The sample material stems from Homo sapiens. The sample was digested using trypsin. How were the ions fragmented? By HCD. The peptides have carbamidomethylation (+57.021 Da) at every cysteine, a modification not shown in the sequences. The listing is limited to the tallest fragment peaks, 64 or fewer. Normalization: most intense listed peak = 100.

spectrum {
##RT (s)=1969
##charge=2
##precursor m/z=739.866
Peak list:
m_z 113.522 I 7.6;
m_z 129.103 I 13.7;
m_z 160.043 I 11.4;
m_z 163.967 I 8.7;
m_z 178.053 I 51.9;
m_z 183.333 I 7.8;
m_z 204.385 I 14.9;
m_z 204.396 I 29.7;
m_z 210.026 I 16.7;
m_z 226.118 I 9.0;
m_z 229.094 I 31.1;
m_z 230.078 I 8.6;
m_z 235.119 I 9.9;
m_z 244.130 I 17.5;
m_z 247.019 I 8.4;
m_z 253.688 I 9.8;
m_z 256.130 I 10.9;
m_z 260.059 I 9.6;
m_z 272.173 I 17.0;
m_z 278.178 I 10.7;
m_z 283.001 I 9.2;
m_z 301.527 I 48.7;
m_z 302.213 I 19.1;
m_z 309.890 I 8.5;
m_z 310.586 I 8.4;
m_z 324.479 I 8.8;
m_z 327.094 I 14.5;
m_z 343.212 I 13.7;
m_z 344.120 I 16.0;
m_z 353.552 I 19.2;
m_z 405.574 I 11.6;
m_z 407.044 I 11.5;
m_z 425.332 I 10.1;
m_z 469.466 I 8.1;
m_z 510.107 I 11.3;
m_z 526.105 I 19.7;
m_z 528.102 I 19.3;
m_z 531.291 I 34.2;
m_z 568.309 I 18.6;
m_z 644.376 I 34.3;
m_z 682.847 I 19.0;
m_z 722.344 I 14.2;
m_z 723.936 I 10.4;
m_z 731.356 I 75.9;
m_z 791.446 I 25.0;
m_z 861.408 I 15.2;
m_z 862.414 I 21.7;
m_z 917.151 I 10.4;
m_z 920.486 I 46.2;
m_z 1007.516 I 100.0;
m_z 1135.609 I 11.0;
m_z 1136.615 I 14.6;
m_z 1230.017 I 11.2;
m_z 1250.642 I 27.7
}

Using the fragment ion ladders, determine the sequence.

Taking the precursor at m/z 739.866 with its charge of 2+, we get a neutral mass of 1477.717 Da.

Beginning at water plus a proton (19.018), read the y ions from the C-terminus:
y2 272.173: +253.155 = maybe P + R; order not shown
y3 343.212: +71.039 = A
y5 531.291: +188.079 = maybe G + M, or S + T; order not shown
y6 644.376: +113.085 = L/I
y7 791.446: +147.070 = F
y8 920.486: +129.040 = E
y9 1007.516: +87.030 = S
y10 1135.609: +128.093 = K
y11 1250.642: +115.033 = D
Last y ion to MH+: 228.08 = maybe M + P, or N + N; order not shown

b series, read from the N-terminus, starting from a proton (1.007):
b2 229.094: +228.087 = maybe M + P, or N + N; order not shown
b3 344.120: +115.026 = D

Partial sequence: [228.087]DKSEFL[188.079]A[253.155]. Mass does not tell L from I, so L stands for either.

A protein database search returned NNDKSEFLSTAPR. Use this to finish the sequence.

The gap of 228.087 is NN, calculated 228.086.
The gap of 188.079 is ST, calculated 188.080.
The gap of 253.155 is PR, calculated 253.154.
Whole peptide: calculated 1477.716 Da, measured 1477.717.

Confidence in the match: high, 99%
Peaks accounted for:
  229.094 b2
  230.078 int ND
  244.130 int DK
  272.173 y2
  327.094 b3-NH3
  343.212 y3
  344.120 b3
  531.291 y5
  568.309 y10 2+
  644.376 y6
  682.847 y12 2+
  731.356 precursor-NH3 2+
  791.446 y7
  920.486 y8
  1007.516 y9
  1135.609 y10
  1136.615 y10 iso1
  1250.642 y11